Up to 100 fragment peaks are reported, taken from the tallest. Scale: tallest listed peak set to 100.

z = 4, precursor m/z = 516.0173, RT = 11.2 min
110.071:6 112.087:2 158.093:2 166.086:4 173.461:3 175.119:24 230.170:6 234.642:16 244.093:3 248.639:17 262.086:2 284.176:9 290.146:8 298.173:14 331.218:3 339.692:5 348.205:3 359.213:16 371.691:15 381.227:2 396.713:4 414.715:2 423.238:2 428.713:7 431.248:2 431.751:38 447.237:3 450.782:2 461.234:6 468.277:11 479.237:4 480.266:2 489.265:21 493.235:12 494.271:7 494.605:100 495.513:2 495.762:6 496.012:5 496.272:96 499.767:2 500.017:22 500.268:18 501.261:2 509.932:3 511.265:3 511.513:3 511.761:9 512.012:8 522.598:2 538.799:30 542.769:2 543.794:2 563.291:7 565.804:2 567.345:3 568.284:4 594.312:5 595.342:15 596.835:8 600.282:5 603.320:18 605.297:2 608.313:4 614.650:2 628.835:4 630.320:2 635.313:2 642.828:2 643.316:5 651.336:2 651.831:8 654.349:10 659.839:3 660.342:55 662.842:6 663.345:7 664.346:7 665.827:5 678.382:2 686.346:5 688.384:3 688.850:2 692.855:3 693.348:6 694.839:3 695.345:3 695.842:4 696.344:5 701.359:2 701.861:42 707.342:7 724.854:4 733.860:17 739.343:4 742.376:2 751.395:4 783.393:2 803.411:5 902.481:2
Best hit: (+229.16)-EHVM(+15.99)NEVDTNK(+229.16)DR [firm]
Calculated monoisotopic mass: 2060.0362 Da
Explained intensity: 64%
Protein match: Nucleobindin-2 (NUCB2, P80303)
Residues the ladder does not order: N10-K11
Peak labels: {"immonium H": 110.07, "immonium R-NH3": 112.09, "y1-NH3": 158.09, "y1": 175.12, "whole tag": 230.17, "internal NE": 244.09, "b2^2": 248.64, "internal M(+15.99)N": 262.09, "y2": 290.15, "b3^2": 298.17, "a1": 331.22, "b1": 359.21, "b4^2": 371.69, "y4^2": 381.23, "y5-NH3^2": 423.24, "b5^2": 428.71, "y5^2": 431.75, "a2": 468.28, "y6^2": 489.27, "b6^2": 493.24, "b2": 496.27, "prec-CH4SO^4": 500.02, "prec-CH4SO^4 13C": 500.27, "prec-H2O^4": 511.51, "prec-NH3^4": 511.76, "prec-NH3^4 13C": 512.01, "y11^3": 522.60, "y7^2": 538.80, "b7^2": 542.77, "a3": 567.35, "y12^3": 568.28, "y8-H2O^2": 594.31, "b3": 595.34, "b8^2": 600.28, "y8^2": 603.32, "y9-H2O^2": 651.34, "y9-NH3^2": 651.83, "y9^2": 660.34, "b4-CH4SO": 678.38, "internal DTNK(+229.16)": 688.38, "y10-CH4SO^2": 701.86, "y10-H2O^2": 724.85, "y10^2": 733.86, "b4": 742.38, "y11-CH4SO^2": 751.40, "y11^2": 783.39}

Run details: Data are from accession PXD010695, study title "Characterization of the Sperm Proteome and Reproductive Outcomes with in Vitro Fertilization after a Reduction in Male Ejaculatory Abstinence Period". The sample was taken from Homo sapiens. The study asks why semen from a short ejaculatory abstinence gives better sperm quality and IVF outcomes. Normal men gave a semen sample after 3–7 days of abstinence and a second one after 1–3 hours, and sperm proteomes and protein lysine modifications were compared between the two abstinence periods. Recorded for this sample: material: sperm from semen; clinical group: normal. Digestion enzyme: trypsin. Fragment spectra were generated by HCD and measured on Orbitrap Fusion.